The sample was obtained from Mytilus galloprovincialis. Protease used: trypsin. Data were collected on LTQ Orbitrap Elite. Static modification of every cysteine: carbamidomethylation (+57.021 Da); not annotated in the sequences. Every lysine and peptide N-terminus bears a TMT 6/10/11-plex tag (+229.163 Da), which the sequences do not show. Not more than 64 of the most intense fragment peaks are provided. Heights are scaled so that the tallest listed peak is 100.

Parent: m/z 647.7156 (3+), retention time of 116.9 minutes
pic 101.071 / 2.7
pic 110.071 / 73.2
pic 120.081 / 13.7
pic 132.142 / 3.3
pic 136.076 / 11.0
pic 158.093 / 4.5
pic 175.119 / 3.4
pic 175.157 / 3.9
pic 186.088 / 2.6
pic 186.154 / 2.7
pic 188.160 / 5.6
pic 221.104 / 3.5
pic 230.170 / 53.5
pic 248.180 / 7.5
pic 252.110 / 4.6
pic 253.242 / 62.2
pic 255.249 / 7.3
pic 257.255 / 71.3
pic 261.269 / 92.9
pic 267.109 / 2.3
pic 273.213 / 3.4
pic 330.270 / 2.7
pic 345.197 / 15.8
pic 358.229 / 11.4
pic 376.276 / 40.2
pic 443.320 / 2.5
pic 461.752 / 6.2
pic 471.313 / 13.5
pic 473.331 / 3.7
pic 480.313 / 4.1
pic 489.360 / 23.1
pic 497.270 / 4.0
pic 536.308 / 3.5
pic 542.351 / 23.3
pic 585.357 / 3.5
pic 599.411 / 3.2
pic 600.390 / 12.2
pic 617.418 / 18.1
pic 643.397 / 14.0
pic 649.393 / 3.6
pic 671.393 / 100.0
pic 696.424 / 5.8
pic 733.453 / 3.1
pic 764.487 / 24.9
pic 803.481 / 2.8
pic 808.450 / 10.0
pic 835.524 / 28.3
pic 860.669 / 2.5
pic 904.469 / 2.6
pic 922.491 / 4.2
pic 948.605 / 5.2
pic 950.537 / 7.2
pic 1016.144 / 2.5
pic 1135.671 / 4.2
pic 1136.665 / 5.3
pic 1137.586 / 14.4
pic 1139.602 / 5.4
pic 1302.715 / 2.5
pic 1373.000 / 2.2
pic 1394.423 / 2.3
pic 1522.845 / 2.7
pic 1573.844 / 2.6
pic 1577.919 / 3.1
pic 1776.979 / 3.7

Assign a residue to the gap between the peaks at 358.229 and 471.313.
The gap amounts to 113.084; the matching residue is leucine or isoleucine (L/I) at residue mass 113.084.

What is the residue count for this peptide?
Length: 13 residues.

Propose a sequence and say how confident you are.
QIAEHNALAFQIK (99%)

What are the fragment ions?
| m/z | ion |
|---|---|
| 101.071 | imm Q |
| 110.071 | imm H |
| 120.081 | imm F |
| 158.093 | int. NA-28 |
| 186.088 | int. NA |
| 230.170 | tag ion |
| 252.110 | int. HN |
| 267.109 | int. EH |
| 358.229 | b1 |
| 376.276 | y1 |
| 443.320 | a2 |
| 461.752 | b6^2 |
| 471.313 | b2 |
| 489.360 | y2 |
| 497.270 | b7^2 |
| 542.351 | b3 |
| 599.411 | y3-18 |
| 600.390 | y3-17 |
| 617.418 | y3 |
| 643.397 | a4 |
| 671.393 | b4 |
| 764.487 | y4 |
| 808.450 | b5 |
| 835.524 | y5 |
| 922.491 | b6 |
| 948.605 | y6 |

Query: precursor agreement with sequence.
The calculated value is m/z 647.7156, and the resulting error is 0.0 ppm.

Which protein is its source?
Nesprin-1 (MGAL_10B084131, A0A8B6BKF2), residues 809 to 821 (not unique: other genes encoding it, 1).

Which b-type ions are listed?
b1, b2, b3, b4, b5, b6 and b7.